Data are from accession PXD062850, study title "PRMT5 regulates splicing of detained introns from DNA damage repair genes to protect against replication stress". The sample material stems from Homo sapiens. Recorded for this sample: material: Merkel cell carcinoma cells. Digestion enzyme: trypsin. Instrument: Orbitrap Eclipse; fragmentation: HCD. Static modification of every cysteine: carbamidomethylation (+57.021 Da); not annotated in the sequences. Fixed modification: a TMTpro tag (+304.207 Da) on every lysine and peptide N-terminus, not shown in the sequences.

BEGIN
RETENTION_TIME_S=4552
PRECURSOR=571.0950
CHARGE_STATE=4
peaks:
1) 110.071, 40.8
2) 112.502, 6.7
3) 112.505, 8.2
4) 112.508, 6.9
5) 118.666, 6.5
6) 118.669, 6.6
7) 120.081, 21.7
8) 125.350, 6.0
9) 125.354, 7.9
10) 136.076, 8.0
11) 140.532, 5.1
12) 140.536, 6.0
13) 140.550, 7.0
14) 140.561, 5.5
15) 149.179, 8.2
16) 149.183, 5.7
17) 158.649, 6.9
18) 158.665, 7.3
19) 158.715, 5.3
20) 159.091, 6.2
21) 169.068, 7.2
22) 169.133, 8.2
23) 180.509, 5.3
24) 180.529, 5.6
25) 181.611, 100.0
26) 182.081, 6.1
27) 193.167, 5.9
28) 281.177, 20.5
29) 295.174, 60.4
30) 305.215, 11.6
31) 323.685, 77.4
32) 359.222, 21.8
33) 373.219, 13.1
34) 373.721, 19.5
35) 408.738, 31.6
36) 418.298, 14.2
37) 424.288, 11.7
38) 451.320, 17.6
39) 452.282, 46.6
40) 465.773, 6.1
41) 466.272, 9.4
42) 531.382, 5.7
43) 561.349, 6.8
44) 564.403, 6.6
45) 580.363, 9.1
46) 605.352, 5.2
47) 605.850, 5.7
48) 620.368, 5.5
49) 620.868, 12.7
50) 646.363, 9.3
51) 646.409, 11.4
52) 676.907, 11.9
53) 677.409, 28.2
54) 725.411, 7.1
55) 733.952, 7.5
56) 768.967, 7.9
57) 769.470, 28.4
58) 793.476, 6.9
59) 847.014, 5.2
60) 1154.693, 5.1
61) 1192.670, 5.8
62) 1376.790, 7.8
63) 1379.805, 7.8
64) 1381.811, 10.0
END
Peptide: FHGVAILSPLLNIEK, carrying a sodium ion in place of a proton (+21.982 Da) at an undetermined site, probability 90%
From protein: Centriolar coiled-coil protein of 110 kDa (CCP110, O43303); Position in protein: 38-52; Organism: Homo sapiens; Measured neutral mass: 2280.351 Da
Peak annotations: 110.071 Imm-H | 120.081 Imm-F | 295.174 b2++ | 305.215 cleaved tag | 323.685 b3++ | 373.219 b4++ | 408.738 b5++ | 424.288 a1 | 451.320 y1 | 452.282 b1 | 561.349 a2 | 620.368 y8++ | 646.363 b3 | 676.907 y9++ | 768.967 y11++ | 847.014 y13++